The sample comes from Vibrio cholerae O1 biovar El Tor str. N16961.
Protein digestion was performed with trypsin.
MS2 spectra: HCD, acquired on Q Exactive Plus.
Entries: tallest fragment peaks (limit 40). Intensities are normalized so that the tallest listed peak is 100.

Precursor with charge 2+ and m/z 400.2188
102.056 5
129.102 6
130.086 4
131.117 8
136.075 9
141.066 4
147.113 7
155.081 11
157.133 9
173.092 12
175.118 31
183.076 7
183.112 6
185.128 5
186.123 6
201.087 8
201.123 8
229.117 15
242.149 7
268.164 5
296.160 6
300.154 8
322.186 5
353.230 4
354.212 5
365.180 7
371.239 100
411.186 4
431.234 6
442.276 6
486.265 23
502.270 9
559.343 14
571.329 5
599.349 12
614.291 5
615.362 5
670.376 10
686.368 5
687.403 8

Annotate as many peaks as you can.
y1 +R (175.118), y3 +PV (371.239), y4 +D (486.265), y5 +L (599.349), b2 +EA (201.087), y3-H2O (353.230), y3-NH3 (354.212), b2-H2O (183.076), b3-H2O (296.160), b4-H2O (411.186), a1 (102.056), a2 (173.092), internal-AL-CO (157.133), internal-AL (185.128), internal-LD-CO (201.123), internal-LD (229.117), internal-ALD (300.154)

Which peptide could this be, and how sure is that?
EALDPVR
Probability: 99%
Lower-ranked matches: none found